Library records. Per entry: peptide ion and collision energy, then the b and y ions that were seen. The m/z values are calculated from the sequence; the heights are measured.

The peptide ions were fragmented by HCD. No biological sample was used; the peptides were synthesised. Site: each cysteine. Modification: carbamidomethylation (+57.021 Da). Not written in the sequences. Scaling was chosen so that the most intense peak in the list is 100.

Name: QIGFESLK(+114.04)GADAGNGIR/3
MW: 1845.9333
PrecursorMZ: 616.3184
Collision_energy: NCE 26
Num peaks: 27
175.119 9 y1
242.150 13 b2
294.167 1 y6(2+)
345.224 6 y3
351.680 3 y7(2+)
387.199 2 y8(2+)
415.709 3 y9(2+)
446.240 2 b4
459.267 7 y4
509.272 3 b8(2+)
516.289 38 y5
536.778 45 y10(2+)
537.783 6 b9(2+)
575.282 3 b5
587.326 37 y6
593.320 13 y11(2+)
636.836 21 y12(2+)
662.314 4 b6
701.358 18 y13(2+)
702.353 58 y7
773.390 20 y8
774.892 7 y14(2+)
775.398 15 b7
803.403 47 y15(2+)
830.411 100 y9
859.945 6 y16(2+)
1072.549 12 y10

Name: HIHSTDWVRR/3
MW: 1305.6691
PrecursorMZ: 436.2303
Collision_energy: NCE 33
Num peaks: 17
175.119 39 y1
194.608 2 b3(2+)
251.150 31 b2
308.688 41 y4(2+)
331.220 1 y2
346.162 2 b6(2+)
388.209 2 b3
416.725 3 y6(2+)
430.288 1 y3
460.241 18 y7(2+)
528.770 100 y8(2+)
585.312 33 y9(2+)
616.368 11 y4
691.316 2 b6
731.395 3 y5
832.442 3 y6
919.474 5 y7

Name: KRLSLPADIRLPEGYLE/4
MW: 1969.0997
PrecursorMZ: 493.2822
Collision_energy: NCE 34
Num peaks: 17
148.060 72 y1
261.145 12 y2
299.705 2 b5(2+)
348.232 3 b6(2+)
383.750 4 b7(2+)
384.240 2 b10(3+)
421.935 3 b11(3+)
441.264 4 b8(2+)
497.300 5 b13(3+)
516.307 12 b14(3+)
575.856 4 b10(2+)
598.404 8 b5
632.398 6 b11(2+)
745.446 7 b13(2+)
773.957 100 b14(2+)
855.489 36 b15(2+)
881.520 12 b8

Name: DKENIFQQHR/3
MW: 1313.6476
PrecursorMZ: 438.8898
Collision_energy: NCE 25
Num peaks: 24
156.593 5 y2(2+)
175.119 19 y1
220.622 3 y3(2+)
244.129 11 b2
284.651 9 y4(2+)
300.653 2 b5(2+)
312.178 31 y2
358.185 36 y5(2+)
373.172 9 b3
374.187 5 b6(2+)
414.727 11 y6(2+)
438.217 4 b7(2+)
440.236 78 y3
471.749 20 y7(2+)
487.215 35 b4
536.270 71 y8(2+)
568.295 100 y4
570.775 2 b9(2+)
600.299 69 b5
715.363 39 y5
747.367 13 b6
828.448 3 y6
875.426 3 b7
1003.484 1 b8

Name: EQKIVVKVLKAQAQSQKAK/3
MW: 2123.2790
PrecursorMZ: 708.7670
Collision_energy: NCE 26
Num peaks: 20
147.113 20 y1
218.150 20 y2
258.108 24 b2
499.287 28 b4
544.315 16 y10(2+)
561.336 16 y5
650.391 20 y12(2+)
689.394 16 y6
697.424 72 b6
714.438 32 y13(2+)
760.431 24 y7
763.972 56 y14(2+)
813.507 100 y15(2+)
870.049 80 y16(2+)
888.490 20 y8
890.028 28 b16(2+)
934.096 80 y17(2+)
959.527 52 y9
1087.622 16 y10
1200.706 12 y11

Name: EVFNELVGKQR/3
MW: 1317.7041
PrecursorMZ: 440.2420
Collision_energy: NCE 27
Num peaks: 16
175.119 8 y1
229.118 4 b2
244.651 6 y4(2+)
294.185 6 y5(2+)
303.178 7 y2
350.727 10 y6(2+)
415.248 20 y7(2+)
431.272 2 y3
472.270 73 y8(2+)
488.294 37 y4
545.804 100 y9(2+)
587.362 26 y5
595.338 3 y10(2+)
700.446 14 y6
829.489 7 y7
943.532 2 y8

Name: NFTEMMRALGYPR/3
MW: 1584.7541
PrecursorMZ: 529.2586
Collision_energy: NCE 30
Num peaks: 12
175.119 3 y1
262.119 7 b2
272.172 3 y2
416.743 3 y7(2+)
482.263 9 y8(2+)
492.257 10 y4
547.784 18 y9(2+)
605.341 2 y5
612.305 35 y10(2+)
662.829 100 y11(2+)
676.378 3 y6
736.363 9 y12(2+)

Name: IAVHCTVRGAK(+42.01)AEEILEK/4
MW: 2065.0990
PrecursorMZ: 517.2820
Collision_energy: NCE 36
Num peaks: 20
147.113 80 y1
185.128 46 b2
276.155 61 y2
389.239 68 y3
421.256 19 b4
469.255 6 b8(2+)
502.324 44 y4
533.285 23 b10(2+)
594.977 78 y15(3+)
618.338 100 b11(2+)
631.366 31 y5
651.679 24 y17(3+)
653.856 40 b12(2+)
718.377 35 b13(2+)
743.417 21 y13(2+)
760.409 6 y6
782.899 22 b14(2+)
823.433 63 y14(2+)
831.446 8 y7
891.962 27 y15(2+)